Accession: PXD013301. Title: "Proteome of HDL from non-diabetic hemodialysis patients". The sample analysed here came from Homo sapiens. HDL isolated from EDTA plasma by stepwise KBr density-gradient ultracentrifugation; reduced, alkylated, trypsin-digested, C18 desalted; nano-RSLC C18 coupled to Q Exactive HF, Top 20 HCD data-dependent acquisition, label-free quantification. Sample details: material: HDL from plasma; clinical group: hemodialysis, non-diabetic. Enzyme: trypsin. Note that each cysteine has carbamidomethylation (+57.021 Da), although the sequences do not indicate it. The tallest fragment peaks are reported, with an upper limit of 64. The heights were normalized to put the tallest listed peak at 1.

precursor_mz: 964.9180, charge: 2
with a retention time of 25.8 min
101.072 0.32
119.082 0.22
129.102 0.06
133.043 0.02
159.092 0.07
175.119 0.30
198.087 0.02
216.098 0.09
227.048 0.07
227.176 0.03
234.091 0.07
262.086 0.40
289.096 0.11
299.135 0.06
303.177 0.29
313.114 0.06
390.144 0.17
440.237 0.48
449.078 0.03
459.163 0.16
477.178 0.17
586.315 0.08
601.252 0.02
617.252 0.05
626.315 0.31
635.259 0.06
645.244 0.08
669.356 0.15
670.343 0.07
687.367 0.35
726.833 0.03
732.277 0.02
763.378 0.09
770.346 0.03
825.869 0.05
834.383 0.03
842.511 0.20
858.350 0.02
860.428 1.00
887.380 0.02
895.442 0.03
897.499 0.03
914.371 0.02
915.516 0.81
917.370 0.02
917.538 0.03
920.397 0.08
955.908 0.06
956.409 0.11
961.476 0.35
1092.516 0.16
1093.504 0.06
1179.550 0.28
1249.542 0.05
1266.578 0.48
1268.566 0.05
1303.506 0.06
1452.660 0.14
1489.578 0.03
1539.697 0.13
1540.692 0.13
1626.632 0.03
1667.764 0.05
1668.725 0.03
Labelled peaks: 175.119 is y1+ | 303.177 is y2+ | 440.237 is y3+ | 626.315 is y4+ | 763.378 is y5+ | 860.428 is y6+ | 961.476 is y7+ | 1092.516 is y8+ | 1179.550 is y9+ | 1266.578 is y10+ | 1452.660 is y11+ | 726.833 is y11++ | 1539.697 is y12+ | 770.346 is y12++ | 1667.764 is y13+ | 834.383 is y13++ | 262.086 is b2+ | 390.144 is b3+ | 477.178 is b4+ | 1303.506 is b11+ | 1249.542 is y10-NH3+ | 825.869 is y13-NH3++ | 459.163 is b4-H2O+ | 645.244 is b5-H2O+ | 732.277 is b6-H2O+ | 234.091 is a2+ | 955.908 is p-H2O++ | 956.409 is p-NH3++ | 198.087 is internal-QS-H2O | 216.098 is internal-QS | 289.096 is internal-CQ | 101.072 is imm. Q | 133.043 is imm. C(cam) | 159.092 is imm. W | 1540.692 is y12+ iso1
Interpretation: TCQSWSSMTPHWHQR (99%)
Molecular formula: C82H117N27O24S2
Monoisotopic mass: 1927.8206 Da
Error: +0.4 ppm
Bond coverage: 13 of 14
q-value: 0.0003
Organism: Homo sapiens
Precursor neutral mass: 1927.821 Da